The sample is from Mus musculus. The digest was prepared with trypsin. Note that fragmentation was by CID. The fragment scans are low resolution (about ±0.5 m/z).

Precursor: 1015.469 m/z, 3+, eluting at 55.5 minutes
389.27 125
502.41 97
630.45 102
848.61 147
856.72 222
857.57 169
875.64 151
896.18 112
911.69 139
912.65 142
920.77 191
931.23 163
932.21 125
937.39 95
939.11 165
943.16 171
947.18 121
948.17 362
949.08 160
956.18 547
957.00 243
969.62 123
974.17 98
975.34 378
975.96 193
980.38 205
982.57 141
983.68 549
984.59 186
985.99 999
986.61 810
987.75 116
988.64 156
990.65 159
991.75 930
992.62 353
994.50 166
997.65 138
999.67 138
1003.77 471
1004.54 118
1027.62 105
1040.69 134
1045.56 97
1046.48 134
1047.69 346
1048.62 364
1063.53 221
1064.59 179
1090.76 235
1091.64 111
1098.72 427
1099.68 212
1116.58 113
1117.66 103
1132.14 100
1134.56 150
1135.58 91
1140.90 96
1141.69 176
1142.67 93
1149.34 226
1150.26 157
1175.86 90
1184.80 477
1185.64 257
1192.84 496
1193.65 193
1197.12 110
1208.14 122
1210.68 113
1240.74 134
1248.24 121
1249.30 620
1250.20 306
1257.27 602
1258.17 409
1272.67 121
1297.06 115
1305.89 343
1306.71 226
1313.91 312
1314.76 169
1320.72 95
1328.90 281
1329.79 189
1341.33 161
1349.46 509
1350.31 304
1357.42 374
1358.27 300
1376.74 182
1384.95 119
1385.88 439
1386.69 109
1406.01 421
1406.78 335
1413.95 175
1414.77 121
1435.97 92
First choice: SMLSLESTTLAAQH[+15.9949]C[+71.0371]C[+71.0371]YGDNMQLITR
Certainty: 55%
Runners-up: SM[+15.9949]LSLESTTLAAQHC[+71.0371]C[+71.0371]YGDNMQLITR, probability 25%; SMLSLESTTLAAQHC[+71.0371]C[+71.0371]YGDNM[+15.9949]QLITR, probability 5%
Protein match: Isthmin-1 (Ism1, A2ATD1)
Ions assigned (top candidate): 389.27 is y3+, 502.41 is y4+, 630.45 is y5+, 856.72 is y13++, 875.64 is y7+, 920.77 is y14++, 956.18 is y15++, 986.61 is y25+++, 990.65 is y8+ or b17-H2O++, 991.75 is y16++, 999.67 is b17++, 1045.56 is b10-H2O+, 1047.69 is y9+, 1063.53 is b10+, 1064.59 is b10+ 13C, 1098.72 is y18++, 1116.58 is b11-H2O+, 1134.56 is b11+, 1135.58 is b11+ 13C, 1149.34 is y19++, 1192.84 is y20++, 1208.14 is b21++, 1210.68 is y10+, 1257.27 is y21++, 1313.91 is y22++, 1328.90 is b23++, 1357.42 is y23++, 1413.95 is y24++, 1435.97 is b25++